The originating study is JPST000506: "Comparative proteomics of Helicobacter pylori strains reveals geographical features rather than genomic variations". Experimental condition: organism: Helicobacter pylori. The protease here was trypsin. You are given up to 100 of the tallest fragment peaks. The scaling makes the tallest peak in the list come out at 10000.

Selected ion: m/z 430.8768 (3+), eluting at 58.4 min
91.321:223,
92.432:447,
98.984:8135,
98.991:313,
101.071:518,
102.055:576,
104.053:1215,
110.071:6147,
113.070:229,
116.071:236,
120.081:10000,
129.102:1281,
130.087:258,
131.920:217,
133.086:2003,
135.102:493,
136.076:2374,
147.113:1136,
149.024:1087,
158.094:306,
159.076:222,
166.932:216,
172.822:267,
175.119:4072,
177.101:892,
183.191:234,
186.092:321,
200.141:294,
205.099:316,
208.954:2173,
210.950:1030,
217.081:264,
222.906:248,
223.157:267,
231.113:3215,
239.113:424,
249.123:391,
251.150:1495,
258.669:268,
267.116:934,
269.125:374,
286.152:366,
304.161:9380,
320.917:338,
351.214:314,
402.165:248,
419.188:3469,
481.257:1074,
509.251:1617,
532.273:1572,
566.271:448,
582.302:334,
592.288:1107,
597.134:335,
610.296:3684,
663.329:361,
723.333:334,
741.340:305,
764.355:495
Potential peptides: {"EFLHTMLDER": "high, 99%"}
Calculated monoisotopic mass: 1289.6074 Da
Mass error: +0.9 ppm
Matched intensity: 57%
Protein's organism: Helicobacter pylori
Observed mass: 1289.609 Da
Residues the ladder does not order: E1-H4, T5-M6
Interpreted peaks: {"y1": 175.119, "y2": 304.161, "y3": 419.188, "y4": 532.273, "y6": 764.355, "y1-NH3": 158.094, "y2-H2O": 286.152, "y3-NH3": 402.165, "b4-H2O": 509.251, "b5-H2O": 610.296, "b6-H2O": 741.340, "a1": 102.055, "a2": 249.123, "int(LH-CO)": 223.157, "int(HT)": 239.113, "int(LH)": 251.150, "immonium M": 104.053, "immonium H": 110.071, "immonium F": 120.081}